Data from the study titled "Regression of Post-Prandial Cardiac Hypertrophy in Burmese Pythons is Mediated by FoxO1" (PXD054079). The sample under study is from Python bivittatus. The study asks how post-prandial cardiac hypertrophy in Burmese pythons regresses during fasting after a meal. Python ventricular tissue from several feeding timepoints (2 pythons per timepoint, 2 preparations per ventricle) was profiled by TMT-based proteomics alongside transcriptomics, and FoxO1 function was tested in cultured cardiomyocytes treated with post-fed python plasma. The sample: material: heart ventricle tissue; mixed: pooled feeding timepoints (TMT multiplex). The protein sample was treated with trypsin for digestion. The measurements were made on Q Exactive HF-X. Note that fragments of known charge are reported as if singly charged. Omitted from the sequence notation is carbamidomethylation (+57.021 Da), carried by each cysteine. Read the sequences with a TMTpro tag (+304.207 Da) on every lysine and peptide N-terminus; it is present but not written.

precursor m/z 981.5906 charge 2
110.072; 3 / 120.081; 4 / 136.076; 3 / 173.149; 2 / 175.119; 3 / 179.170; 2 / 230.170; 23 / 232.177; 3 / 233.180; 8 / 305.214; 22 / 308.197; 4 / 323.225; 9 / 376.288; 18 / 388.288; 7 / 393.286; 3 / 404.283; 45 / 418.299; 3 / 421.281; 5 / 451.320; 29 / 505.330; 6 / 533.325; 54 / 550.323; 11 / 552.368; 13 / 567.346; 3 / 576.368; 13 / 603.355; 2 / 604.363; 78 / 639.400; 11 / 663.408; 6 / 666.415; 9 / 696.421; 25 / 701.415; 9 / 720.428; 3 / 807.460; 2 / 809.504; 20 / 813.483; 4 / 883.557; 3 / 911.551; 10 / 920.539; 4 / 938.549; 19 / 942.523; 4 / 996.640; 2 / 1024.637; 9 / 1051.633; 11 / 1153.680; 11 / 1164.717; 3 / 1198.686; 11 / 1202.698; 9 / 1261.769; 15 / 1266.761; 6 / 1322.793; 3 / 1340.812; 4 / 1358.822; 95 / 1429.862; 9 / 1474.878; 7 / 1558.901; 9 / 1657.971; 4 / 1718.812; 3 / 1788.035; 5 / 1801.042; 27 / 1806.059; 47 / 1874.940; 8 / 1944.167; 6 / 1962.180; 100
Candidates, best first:
1. VEAPPLIELGSTK (confident)
Mass error: -1.4 ppm | Explained intensity: 74% | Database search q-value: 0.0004 | Protein: Signal-regulatory protein beta-1-like isoform X1 (LOC103052013, A0A9F3W149) | Protein positions: 128-140 | Species: Python bivittatus
Fragment ions: cleaved tag at 305.214, internal PPL at 308.197, a1+ at 376.288, b1+ at 404.283, internal PPLI at 421.281, y1+ at 451.320, a2+ at 505.330, b2+ at 533.325, internal PPLIE at 550.323, y2+ at 552.368, a3+ at 576.368, b3+ at 604.363, y3+ at 639.400, internal PPLIEL at 663.408, y4+ at 696.421, b4+ at 701.415, y5+ at 809.504, a6+ at 883.557, b6+ at 911.551, y6-H2O+ at 920.539, y6+ at 938.549, a7+ at 996.640, b7+ at 1024.637, y7+ at 1051.633, b8+ at 1153.680, y8+ at 1164.717, y9+ at 1261.769, b9+ at 1266.761, y10-H2O+ at 1340.812, y10+ at 1358.822, y11+ at 1429.862, y12+ at 1558.901, prec+ at 1962.180